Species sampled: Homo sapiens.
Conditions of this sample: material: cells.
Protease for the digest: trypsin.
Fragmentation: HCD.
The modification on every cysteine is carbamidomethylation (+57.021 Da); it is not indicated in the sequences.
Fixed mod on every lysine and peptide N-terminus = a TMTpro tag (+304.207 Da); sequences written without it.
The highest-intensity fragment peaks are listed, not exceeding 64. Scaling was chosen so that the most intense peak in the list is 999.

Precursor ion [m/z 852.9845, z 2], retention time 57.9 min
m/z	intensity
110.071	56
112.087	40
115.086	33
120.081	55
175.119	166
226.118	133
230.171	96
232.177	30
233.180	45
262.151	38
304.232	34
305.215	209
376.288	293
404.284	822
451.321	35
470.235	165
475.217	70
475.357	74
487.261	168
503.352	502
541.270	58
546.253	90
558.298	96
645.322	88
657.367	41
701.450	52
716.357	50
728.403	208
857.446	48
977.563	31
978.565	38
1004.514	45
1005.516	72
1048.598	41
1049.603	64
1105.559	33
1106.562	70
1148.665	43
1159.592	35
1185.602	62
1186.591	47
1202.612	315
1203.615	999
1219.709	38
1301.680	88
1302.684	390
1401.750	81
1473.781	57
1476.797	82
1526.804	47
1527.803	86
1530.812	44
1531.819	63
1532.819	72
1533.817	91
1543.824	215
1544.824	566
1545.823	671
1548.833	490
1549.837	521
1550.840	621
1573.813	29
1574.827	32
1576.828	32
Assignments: y1 +R = 175.119 | y2 +S = 262.151 | y4 +PQ = 487.261 | y5 +A = 558.298 | y6 +V = 657.367 | y7 +A = 728.403 | y8 +E = 857.446 | y9 +F = 1004.514 | y10 +T = 1105.559 | y11 +P = 1202.612 | y12 +V = 1301.680 | b1 +V = 404.284 | b2 +V = 503.352 | b4 +PT = 701.450 | b6 +FE = 977.563 | b7 +A = 1048.598 | y4-NH3 = 470.235 | y5-NH3 = 541.270 | a1 = 376.288 | a2 = 475.357 | int(PTFE) = 475.217 | int(PTFEA) = 546.253 | int(PTFEAV) = 645.322 | Imm-R-NH3 = 112.087 | Imm-F = 120.081 | whole tag = 305.215
Rank 1: VVPTFEAVAPQSR
Est. probability: 0.99
Modified residues: only the fixed ones
Chemical formula: C71[13C]7H126N18[15N]2O22
Theoretical neutral mass: 1703.9531 Da
Error: +0.8 ppm
Bond coverage: 11 of 12
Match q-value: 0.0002
Protein's organism: Homo sapiens
Precursor neutral mass: 1703.954 Da